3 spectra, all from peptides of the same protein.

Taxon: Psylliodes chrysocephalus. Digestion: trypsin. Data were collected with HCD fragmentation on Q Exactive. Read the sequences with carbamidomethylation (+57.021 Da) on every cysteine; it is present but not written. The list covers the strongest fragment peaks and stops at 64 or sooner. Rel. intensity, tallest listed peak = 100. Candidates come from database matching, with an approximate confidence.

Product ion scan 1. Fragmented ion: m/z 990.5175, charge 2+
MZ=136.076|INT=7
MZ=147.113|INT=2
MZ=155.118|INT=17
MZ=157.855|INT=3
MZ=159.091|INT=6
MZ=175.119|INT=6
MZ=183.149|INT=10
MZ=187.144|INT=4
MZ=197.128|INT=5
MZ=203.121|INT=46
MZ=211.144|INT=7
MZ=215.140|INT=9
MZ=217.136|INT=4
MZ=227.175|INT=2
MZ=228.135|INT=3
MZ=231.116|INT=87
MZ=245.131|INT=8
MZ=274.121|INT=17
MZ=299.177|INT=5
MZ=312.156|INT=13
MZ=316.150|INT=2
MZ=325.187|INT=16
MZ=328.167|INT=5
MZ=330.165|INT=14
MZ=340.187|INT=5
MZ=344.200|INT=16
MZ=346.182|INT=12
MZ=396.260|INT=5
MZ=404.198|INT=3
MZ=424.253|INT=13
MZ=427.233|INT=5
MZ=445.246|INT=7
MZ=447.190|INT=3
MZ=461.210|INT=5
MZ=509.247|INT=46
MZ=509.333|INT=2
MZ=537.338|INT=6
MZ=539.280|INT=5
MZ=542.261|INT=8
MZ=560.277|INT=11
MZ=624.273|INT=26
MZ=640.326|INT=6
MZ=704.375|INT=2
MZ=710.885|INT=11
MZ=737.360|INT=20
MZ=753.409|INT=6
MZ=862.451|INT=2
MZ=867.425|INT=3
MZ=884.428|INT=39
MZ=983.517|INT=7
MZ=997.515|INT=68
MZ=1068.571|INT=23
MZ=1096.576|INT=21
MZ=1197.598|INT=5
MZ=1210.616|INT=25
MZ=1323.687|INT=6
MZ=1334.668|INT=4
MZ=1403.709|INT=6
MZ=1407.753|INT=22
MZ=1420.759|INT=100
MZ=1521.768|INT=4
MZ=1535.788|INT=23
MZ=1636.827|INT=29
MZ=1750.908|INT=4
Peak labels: 175.119 = y1+, 346.182 = y3+, 509.247 = y4+, 624.273 = y5+, 737.360 = y6+, 884.428 = y7+, 997.515 = y8+, 1096.576 = y9+, 1210.616 = y10+, 1323.687 = y11+, 1420.759 = y12+, 710.885 = y12++, 1535.788 = y13+, 1636.827 = y14+, 231.116 = b2+, 344.200 = b3+, 445.246 = b4+, 560.277 = b5+, 983.517 = b9+, 1403.709 = y12-NH3+, 427.233 = b4-H2O+, 542.261 = b5-H2O+, 867.425 = b8-NH3+, 203.121 = a2+, 183.149 = int PL-CO, 187.144 = int IT-CO, 197.128 = int IT-H2O, 211.144 = int PL, 215.140 = int IT, 217.136 = int MI-CO, 228.135 = int LN, 245.131 = int MI, 312.156 = int ITD-H2O, 325.187 = int PLN, 330.165 = int ITD, 424.253 = int PLNV, 461.210 = int MITD, 537.338 = int PLNVL, 136.076 = Y immonium
Sequence: VMITDPLNVLFIDYGNR
Match confidence: very strong

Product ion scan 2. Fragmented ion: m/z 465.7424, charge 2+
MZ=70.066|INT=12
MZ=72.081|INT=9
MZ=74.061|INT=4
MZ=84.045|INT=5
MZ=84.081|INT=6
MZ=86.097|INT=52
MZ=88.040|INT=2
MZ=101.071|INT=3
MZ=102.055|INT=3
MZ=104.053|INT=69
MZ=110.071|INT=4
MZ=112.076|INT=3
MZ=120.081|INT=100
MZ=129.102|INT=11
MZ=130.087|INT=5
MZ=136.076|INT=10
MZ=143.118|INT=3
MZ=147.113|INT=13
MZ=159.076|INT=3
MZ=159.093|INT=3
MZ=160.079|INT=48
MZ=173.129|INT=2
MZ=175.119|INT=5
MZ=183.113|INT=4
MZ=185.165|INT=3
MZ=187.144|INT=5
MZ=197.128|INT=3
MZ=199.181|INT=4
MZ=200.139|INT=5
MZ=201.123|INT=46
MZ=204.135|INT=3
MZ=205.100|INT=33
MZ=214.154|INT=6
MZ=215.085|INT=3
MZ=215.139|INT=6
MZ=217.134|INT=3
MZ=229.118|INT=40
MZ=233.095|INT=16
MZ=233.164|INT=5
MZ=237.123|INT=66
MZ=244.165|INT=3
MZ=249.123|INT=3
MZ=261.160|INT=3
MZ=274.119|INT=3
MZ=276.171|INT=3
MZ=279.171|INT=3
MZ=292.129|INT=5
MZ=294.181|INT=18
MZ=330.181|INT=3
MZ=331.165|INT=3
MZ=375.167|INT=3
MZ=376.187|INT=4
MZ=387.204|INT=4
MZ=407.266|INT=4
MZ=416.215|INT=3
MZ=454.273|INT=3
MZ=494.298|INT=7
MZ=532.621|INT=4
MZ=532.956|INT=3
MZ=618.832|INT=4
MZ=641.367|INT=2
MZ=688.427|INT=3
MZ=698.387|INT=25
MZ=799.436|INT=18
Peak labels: 147.113 = y1+, 294.181 = y2+, 407.266 = y3+, 494.298 = y4+, 641.367 = y5+, 698.387 = y6+, 799.436 = y7+, 233.095 = b2+, 129.102 = y1-H2O+, 130.087 = y1-NH3+, 276.171 = y2-H2O+, 215.085 = b2-H2O+, 205.100 = a2+, 159.076 = int TG, 173.129 = int SI-CO, 183.113 = int SI-H2O, 201.123 = int SI, 233.164 = int IF-CO, 261.160 = int IF, 274.119 = int GFS-H2O, 292.129 = int GFS, 74.061 = T immonium, 84.081 = K-NH3 immonium, 86.097 = L/I immonium, 104.053 = M immonium, 120.081 = F immonium
Sequence: MTGFSIFK
Match confidence: very strong

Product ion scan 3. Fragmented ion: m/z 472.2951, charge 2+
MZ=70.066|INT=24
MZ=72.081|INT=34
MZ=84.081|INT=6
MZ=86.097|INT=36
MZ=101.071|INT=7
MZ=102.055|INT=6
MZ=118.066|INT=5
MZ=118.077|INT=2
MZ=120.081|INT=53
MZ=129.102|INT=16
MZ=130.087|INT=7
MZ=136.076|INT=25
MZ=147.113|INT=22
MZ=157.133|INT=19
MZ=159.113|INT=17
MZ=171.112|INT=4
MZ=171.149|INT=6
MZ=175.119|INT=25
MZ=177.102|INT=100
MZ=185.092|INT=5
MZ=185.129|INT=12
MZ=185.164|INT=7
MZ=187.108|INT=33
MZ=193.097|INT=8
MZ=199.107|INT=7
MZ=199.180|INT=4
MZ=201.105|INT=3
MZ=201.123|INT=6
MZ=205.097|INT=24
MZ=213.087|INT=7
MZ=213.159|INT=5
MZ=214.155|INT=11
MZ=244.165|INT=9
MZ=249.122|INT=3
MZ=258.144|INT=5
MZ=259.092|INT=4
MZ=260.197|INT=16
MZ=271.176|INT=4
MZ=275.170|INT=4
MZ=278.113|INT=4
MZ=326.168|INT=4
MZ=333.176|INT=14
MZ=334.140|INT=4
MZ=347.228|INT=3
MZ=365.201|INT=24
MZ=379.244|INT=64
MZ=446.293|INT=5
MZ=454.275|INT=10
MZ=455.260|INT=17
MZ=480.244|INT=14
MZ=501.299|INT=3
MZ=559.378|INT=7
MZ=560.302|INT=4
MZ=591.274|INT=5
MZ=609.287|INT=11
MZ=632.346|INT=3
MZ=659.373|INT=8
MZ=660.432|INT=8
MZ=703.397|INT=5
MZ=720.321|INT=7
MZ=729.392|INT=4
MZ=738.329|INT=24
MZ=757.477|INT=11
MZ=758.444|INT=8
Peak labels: 147.113 = y1+, 347.228 = y3+, 446.293 = y4+, 559.378 = y5+, 660.432 = y6+, 757.477 = y7+, 379.244 = y7++, 187.108 = b2+, 129.102 = y1-H2O+, 130.087 = y1-NH3+, 159.113 = a2+, 70.066 = P immonium, 72.081 = V immonium, 84.081 = K-NH3 immonium, 86.097 = L/I immonium
Sequence: VSPTIVTVK
Match confidence: very strong

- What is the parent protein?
  Uncharacterized protein (PSYICH_LOCUS11121, A0A9P0D7J7).

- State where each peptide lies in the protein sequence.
  MTGFSIFK (134-141), VMITDPLNVLFIDYGNR (520-536), VSPTIVTVK (727-735).

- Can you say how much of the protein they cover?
  Coverage by residue: 34 of 1061 (3%).